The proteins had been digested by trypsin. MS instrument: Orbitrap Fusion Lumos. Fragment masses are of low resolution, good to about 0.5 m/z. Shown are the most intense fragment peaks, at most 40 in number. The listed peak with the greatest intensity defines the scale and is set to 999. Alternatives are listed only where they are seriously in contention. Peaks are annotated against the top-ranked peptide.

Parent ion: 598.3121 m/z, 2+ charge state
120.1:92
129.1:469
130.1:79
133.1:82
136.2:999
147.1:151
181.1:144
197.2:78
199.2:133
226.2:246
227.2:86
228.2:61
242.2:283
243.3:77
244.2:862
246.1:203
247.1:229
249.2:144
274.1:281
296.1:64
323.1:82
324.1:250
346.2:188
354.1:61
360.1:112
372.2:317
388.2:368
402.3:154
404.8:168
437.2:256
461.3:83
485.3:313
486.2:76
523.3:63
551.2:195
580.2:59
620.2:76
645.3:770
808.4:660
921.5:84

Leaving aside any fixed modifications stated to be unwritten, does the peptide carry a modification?
Yes. Reportable: cyclisation to pyroglutamate on the N-terminus and carbamidomethylation on C5.

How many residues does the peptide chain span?
Its length is 9 residues.

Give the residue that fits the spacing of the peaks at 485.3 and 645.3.
That is a gap of 160.0, so it matches cysteine (C) with carbamidomethylation (residue mass 160.0).

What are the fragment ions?
136.2 = imm(Y); 244.2 = y2; 645.3 = y5; 808.4 = y6; 129.1 = y1-H2O; 388.2 = b3; 372.2 = y3; 485.3 = y4; 226.2 = y2-H2O; 247.1 = a2; 551.2 = b4; 404.8 = y6 2+; 147.1 = y1; 360.1 = a3; 921.5 = y7; 461.3 = y7 2+; 323.1 = y5 2+; 486.2 = y4 isotope; 523.3 = a4; 354.1 = y3-H2O

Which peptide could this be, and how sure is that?
  [Gln->pyro-Glu]-QYLYC[Carbamidomethyl]LKPK: secure

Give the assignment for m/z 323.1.
The ion y5 2+ accounts for m/z 323.1: the last 5 residues (CLKPK), charge 2+.

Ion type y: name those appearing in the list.
y1, y2, y3, y4, y5, y6 and y7.

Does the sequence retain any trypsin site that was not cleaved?
None were missed.